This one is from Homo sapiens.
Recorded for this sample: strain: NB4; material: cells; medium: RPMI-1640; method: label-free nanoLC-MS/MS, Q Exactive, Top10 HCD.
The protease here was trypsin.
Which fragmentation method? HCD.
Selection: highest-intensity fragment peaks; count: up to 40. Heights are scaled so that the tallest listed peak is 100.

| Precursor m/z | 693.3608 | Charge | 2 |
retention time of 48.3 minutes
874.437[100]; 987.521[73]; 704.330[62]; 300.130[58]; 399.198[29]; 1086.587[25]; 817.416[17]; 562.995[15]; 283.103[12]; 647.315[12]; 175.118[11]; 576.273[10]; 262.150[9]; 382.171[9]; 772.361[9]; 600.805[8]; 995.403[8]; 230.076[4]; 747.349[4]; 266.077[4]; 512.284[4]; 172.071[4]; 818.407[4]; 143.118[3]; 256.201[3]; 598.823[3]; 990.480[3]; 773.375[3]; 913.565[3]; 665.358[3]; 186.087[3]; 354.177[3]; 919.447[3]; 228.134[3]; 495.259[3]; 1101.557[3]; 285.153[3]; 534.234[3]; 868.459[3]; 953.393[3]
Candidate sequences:
  NGQVIGIGAGQQ[Deamidated]SR - 60%
  NGQVIGIGAGQ[Deamidated]QSR - 40%
The peaks do not settle the modification site.
Protein: Bifunctional purine biosynthesis protein ATIC (ATIC, P31939)
Residues: 438-451
Taxon: Homo sapiens
Measured neutral mass: 1384.707 Da
Ions assigned for the first candidate: y1 at 175.118 | y2 at 262.150 | y5 at 576.273 | y6 at 647.315 | y7 at 704.330 | y8 at 817.416 | y9 at 874.437 | y10 at 987.521 | y11 at 1086.587 | b2 at 172.071 | b3 at 300.130 | b4 at 399.198 | b5 at 512.284 | y12-18^2 at 598.823 | b3-17 at 283.103 | b4-17 at 382.171 | b5-17 at 495.259 | b7-17 at 665.358 | int(GQ) at 186.087 | int(QV) at 228.134 | int(GQV) at 285.153